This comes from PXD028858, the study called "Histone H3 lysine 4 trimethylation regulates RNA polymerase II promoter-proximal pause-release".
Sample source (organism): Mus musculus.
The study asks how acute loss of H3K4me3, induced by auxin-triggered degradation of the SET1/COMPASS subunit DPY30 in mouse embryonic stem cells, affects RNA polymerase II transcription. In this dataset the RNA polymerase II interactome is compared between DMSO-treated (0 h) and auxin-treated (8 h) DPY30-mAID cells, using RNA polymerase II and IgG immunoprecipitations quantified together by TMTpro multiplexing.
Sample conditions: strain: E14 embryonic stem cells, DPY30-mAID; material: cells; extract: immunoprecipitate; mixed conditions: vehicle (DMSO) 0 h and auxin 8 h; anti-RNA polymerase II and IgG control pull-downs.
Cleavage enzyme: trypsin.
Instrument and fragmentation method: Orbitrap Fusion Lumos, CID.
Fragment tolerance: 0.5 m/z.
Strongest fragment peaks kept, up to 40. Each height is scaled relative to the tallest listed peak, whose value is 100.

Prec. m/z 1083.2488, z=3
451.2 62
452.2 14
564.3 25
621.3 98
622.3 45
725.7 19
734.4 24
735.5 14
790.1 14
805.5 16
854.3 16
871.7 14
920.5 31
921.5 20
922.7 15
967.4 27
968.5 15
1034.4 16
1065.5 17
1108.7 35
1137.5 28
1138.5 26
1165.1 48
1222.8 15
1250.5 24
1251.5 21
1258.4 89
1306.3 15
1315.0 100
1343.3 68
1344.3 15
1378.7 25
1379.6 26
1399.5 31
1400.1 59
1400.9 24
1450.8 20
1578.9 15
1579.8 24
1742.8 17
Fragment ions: y1 451.2, y1 M+1 452.2, y2 564.3, y3 621.3, y3 M+1 622.3, y4 734.4, y4 M+1 735.5, y5 805.5, b4 854.3, b12 2+ 871.7, y6 920.5, y6 M+1 921.5, b5 967.4, b5 M+1 968.5, b7 1137.5, b8 1250.5, b8 M+1 1251.5, y22 2+ 1315.0, b9 1378.7, y23 2+ 1379.6, b23 2+ 1399.5, b11 1578.9
Leading candidate: [TMTpro]-WEAYLGLLQAEYTEGDALDALGLK[TMTpro]
Confidence in the match: 0.99
Modified residues: a TMTpro tag on the N-terminus and a TMTpro tag on K24
Elemental formula: C137[13C]14H233N29[15N]4O45
Calculated mass: 3246.7309 Da
Intensity explained: 56%
Backbone bonds with an ion: 15 of 23
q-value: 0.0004
Species: Mus musculus